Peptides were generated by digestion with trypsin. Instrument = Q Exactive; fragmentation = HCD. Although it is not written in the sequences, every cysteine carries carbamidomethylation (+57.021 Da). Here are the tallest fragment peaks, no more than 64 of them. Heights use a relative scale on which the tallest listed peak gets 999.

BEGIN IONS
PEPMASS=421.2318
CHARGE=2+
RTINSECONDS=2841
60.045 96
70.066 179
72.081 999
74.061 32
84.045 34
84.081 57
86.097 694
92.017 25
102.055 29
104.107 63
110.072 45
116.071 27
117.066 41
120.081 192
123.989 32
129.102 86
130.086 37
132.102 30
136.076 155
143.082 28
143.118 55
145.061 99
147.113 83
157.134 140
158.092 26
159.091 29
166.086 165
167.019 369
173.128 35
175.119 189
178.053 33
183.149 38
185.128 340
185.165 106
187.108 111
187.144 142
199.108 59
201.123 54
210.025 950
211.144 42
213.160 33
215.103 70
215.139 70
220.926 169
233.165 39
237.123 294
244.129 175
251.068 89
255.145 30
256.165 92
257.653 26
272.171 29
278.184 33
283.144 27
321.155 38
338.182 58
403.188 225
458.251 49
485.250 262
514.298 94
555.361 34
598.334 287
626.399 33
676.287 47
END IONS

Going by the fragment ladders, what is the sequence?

Precursor at m/z 421.2318 and 2+, hence neutral mass 840.449 Da.

y series from the C-terminal end, starting value H2O + H+ (19.018):
y1 175.119: +156.101 = R
y2 338.182: +163.063 = Y
y3 485.250: +147.068 = F
y4 598.334: +113.084 = L/I
The whole peptide (MH+) lies 243.12 above the last y ion, matching perhaps D + K, or R + S (order unknown)

b series, N-terminal end first, starting from the mass of a proton (1.007):
b2 145.061: +144.054 = perhaps G + S (order unknown)
b3 244.129: +99.068 = V

Putting the steps together: {144.054}VLFYR. This is not a full sequence. Mass does not tell L from I, so L stands for either.

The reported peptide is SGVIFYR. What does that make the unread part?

144.054 = SG (calculated 144.053)
Its calculated mass is 840.449 Da, and the precursor gives 840.449.

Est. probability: 98%
Fragment annotation:
a_1 60.05
imm V 72.08
imm L/I 86.10
a_2 117.07
imm F 120.08
imm Y 136.08
b_2 145.06
y_1-17 158.09
y_1 175.12
int. VI-28 185.17
int. VI 213.16
b_3 244.13
y_2-17 321.16
y_2 338.18
y_3 485.25
y_4 598.33